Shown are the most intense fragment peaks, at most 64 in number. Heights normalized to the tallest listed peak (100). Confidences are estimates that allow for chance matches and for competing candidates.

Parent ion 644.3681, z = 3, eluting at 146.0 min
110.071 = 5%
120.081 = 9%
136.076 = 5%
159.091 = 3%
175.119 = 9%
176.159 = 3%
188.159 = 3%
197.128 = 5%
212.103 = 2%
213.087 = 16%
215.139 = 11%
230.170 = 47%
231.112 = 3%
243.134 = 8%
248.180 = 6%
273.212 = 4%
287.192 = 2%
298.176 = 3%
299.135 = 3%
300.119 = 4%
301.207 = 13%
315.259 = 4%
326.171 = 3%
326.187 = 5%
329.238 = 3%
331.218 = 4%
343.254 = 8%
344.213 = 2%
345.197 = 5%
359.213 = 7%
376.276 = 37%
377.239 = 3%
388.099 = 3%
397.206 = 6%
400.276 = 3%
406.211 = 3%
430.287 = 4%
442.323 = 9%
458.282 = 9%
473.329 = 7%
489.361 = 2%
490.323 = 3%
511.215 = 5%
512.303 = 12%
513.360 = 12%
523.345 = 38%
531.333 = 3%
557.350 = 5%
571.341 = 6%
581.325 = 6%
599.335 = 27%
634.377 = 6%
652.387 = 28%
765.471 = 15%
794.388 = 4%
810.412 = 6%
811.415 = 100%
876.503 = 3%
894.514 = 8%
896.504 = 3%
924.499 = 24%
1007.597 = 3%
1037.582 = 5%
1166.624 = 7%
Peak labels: 376.276 -> y_1, 523.345 -> y_2, 652.387 -> y_3, 765.471 -> y_4, 894.514 -> y_5, 1007.597 -> y_6, 301.207 -> b_1, 512.303 -> b_3, 599.335 -> b_4, 811.415 -> b_6, 924.499 -> b_7, 1037.582 -> b_8, 1166.624 -> b_9, 634.377 -> y_3-18, 876.503 -> y_5-18, 581.325 -> b_4-18, 794.388 -> b_6-17, 273.212 -> a_1, 571.341 -> a_4, 896.504 -> a_7, 212.103 -> internal PN, 213.087 -> internal PD, 215.139 -> internal LE-28, 243.134 -> internal LE, 299.135 -> internal PNS, 300.119 -> internal SPD, 326.171 -> internal PDI, 511.215 -> internal PNSPD, 120.081 -> F immonium, 230.170 -> intact tag
Possible identities:
  (tmt)-APNSPDILEIEFK(tmt) | very strong
Modifications: a TMT 6/10/11-plex tag on the N-terminus and a TMT 6/10/11-plex tag on K13; Chemical formula: C83[13C]8H145N17[15N]2O26; Precursor error: +0.4 ppm; Cleavages seen: 10 of 12; Order taken from the database: P2-N3, P5-D6

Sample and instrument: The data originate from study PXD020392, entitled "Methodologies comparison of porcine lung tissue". The specimen is from Sus scrofa domesticus. Lung proteins extracted by boiling in SDS/NP-40 lysis buffer, BCA and in-gel quantitation, TMT 11-plex labelling, peptide fractionation, Orbitrap LC-MS with MS2, SPS-MS3 or RTS-MS3 acquisition. Sample conditions: material: lung tissue; tmt mix: control and hydrogen sulfide inhalation lung samples; fraction: fraction 4. Digest: trypsin. The peptide ions were fragmented by HCD; the mass spectrometer was Orbitrap Fusion Lumos.